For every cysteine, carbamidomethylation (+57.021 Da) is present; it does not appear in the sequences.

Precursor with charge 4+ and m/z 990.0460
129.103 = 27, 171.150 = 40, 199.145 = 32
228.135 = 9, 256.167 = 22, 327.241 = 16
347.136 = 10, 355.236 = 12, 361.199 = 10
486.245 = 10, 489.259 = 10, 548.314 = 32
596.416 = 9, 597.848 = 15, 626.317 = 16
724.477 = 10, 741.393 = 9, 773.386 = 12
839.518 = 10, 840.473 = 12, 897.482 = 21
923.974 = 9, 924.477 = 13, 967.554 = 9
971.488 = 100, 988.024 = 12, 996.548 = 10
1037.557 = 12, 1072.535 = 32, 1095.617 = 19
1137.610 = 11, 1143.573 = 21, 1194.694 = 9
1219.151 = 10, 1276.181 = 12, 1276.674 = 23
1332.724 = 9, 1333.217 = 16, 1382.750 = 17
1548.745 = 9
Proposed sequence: VVGVKLQDQQVVINYSIVKGLKYNQATPTFHQWR (0.99)
Formula: C182H286N50O49
Monoisotopic mass: 3956.1425 Da
Precursor error: +3.1 ppm
Matched intensity: 83%
Protein: Ena/VASP-like protein (EVL, Q9UI08)
Identified fragments: {"361.20": "y2 +WR", "489.26": "y3 +Q", "626.32": "y4 +H", "773.39": "y5 +F", "971.49": "y7 +PT", "486.25": "y7^2", "1072.54": "y8 +T", "1143.57": "y9 +A", "1548.75": "y12 +YNQ", "923.97": "y15^2 +GLK", "988.02": "y16^2 +K", "1037.56": "y17^2 +V", "1137.61": "y19^2 +SI", "1219.15": "y20^2 +Y", "1276.18": "y21^2 +N", "1332.72": "y22^2 +I", "199.15": "b2 +VV", "256.17": "b3 +G", "355.24": "b4 +V", "596.42": "b6 +KL", "724.48": "b7 +Q", "967.55": "b9 +DQ", "1095.62": "b10 +Q", "548.31": "b10^2", "1194.69": "b11 +V", "597.85": "b11^2", "171.15": "a2", "327.24": "a4", "228.14": "int QV", "924.48": "y15^2 iso1", "1276.67": "y21^2 iso1", "1333.22": "y22^2 iso1"}

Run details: The sample is from Homo sapiens. Digestion: trypsin. Fragmentation method: HCD.